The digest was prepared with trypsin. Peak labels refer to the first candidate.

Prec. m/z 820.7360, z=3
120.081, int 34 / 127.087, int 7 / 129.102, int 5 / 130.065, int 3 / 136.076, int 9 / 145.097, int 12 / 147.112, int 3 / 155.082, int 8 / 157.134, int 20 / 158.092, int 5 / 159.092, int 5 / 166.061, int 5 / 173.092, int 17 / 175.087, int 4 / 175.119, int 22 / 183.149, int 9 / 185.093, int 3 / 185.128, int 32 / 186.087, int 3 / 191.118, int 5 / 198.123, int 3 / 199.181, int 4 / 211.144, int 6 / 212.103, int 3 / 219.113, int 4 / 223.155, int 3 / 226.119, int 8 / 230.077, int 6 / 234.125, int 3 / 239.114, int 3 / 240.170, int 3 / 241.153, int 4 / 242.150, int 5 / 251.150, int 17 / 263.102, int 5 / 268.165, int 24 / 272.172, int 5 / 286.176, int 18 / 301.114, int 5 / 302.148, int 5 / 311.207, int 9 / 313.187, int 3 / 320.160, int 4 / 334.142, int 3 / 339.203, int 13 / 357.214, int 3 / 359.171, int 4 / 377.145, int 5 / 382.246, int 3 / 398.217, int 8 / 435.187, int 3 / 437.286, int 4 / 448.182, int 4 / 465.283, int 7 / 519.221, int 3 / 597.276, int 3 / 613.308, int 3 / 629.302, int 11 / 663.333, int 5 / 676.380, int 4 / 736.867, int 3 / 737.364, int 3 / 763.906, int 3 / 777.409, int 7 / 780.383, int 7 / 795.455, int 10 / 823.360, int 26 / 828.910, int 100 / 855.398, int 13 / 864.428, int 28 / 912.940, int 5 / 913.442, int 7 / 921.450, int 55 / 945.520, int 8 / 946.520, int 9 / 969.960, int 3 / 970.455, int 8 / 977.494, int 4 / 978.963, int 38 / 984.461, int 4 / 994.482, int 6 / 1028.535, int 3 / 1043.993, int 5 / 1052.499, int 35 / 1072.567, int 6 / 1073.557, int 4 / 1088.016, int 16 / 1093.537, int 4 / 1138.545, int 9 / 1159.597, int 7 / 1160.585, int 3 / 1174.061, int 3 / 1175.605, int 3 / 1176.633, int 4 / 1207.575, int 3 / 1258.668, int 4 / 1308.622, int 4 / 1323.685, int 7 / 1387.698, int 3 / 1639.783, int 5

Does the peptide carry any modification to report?
No modification to report.

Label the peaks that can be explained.
y1 at 175.119, y5 at 629.302, y7 at 855.398, y11 2+ at 663.333, y12 2+ at 736.867, y13 2+ at 780.383, y14 2+ at 828.910, y15 2+ at 864.428, y16 2+ at 921.450, y17 2+ at 978.963, y18 2+ at 1052.499, y19 2+ at 1088.016, y20 2+ at 1138.545, y21 2+ at 1174.061, b2 at 185.128, b3 at 286.176, b4 at 357.214, y1-NH3 at 158.092, y3-NH3 at 302.148, y8-NH3 at 994.482, y9-NH3 at 1093.537, y10-NH3 at 1207.575, y11-NH3 at 1308.622, y14-NH3 at 1639.783, y16-NH3 2+ at 912.940, y17-H2O 2+ at 969.960, y18-NH3 2+ at 1043.993, b3-H2O at 268.165, b4-H2O at 339.203, b10-H2O at 970.455, a2 at 157.134, internal AT-CO at 145.097, internal AT-H2O at 155.082, internal AT at 173.092, internal PS at 185.093, internal NA at 186.087, internal AF-CO at 191.118, internal AF at 219.113, internal DN at 230.077, internal FD at 263.102, internal DNA at 301.114, internal TAF at 320.160, internal AFD at 334.142, internal FDN at 377.145, internal TAFD at 435.187, internal AFDN at 448.182, Imm-F at 120.081, Imm-Y at 136.076, y12 2+ 13C at 737.364, y16-NH3 2+ 13C at 913.442

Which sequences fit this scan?
  LATAFDNAPSFTNVRPEYFGSR [0.99]

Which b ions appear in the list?
b2, b3 and b4.

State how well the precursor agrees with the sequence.
Calculation gives m/z 820.7363, hence an error of -0.3 ppm.

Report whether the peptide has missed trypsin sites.
The peptide contains none.